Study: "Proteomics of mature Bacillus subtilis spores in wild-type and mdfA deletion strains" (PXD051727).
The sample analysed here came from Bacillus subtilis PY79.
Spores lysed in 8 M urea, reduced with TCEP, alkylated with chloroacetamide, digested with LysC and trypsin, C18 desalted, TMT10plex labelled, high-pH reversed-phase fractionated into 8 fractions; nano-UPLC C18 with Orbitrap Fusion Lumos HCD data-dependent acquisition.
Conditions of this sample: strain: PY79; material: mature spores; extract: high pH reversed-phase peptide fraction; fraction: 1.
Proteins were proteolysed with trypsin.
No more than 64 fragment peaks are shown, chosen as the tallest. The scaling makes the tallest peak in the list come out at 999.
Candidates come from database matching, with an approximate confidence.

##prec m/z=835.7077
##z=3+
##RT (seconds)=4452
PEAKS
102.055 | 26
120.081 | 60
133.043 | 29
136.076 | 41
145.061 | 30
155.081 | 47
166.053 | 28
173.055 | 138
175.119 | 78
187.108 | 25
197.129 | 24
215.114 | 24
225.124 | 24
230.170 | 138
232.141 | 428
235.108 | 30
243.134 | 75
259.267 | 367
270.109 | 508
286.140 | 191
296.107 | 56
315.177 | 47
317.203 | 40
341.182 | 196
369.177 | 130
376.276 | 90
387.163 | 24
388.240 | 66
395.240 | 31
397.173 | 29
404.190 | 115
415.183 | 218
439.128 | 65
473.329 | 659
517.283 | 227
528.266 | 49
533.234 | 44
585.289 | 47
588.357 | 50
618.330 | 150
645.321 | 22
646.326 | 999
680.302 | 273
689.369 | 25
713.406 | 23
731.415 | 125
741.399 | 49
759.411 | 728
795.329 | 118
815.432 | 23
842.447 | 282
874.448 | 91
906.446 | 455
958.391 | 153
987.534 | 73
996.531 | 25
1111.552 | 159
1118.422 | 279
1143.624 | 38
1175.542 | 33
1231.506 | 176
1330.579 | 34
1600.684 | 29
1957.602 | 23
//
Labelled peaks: 102.06: immonium E | 120.08: immonium F | 133.04: immonium C(cam) | 136.08: immonium Y | 145.06: GD-CO internal | 155.08: PG internal | 173.06: GD internal | 175.12: y1 | 215.11: y2-NH3 | 225.12: EL-H2O internal | 230.17: tag ion | 232.14: y2 | 243.13: EL internal | 270.11: PGD internal | 317.20: b1 | 369.18: PGDV internal | 387.16: y4-NH3 | 388.24: b2 | 404.19: y4 | 439.13: C[Carbamidomethyl]YD internal | 517.28: b3 | 533.23: y5 | 618.33: a4 | 646.33: b4 | 680.30: y6 | 731.42: a5 | 741.40: b5-H2O | 759.41: b5 | 795.33: y7 | 842.45: b6-CH4SO | 906.45: b6 | 958.39: y8 | 1111.55: b9-CH4SO | 1118.42: y9 | 1175.54: b9 | 1231.51: y10 | 1330.58: y11
Match: [TMT6plex]-SAEELM[Oxidation]PGDVIC[Carbamidomethyl]YDFEGDGR, almost certain
Mods: a TMT 6/10/11-plex tag on the N-terminus, oxidation on M6 and carbamidomethylation on C12
Chemical formula: C103[13C]4H162N25[15N]O39S2
Matched intensity: 72%
Bond coverage: 16 of 19
From protein: Uncharacterized protein YhbB (yhbB, O31589)
Residues: 236-255
Organism: Bacillus subtilis
Order not fixed by the main ion series: P7-D9, G17-D18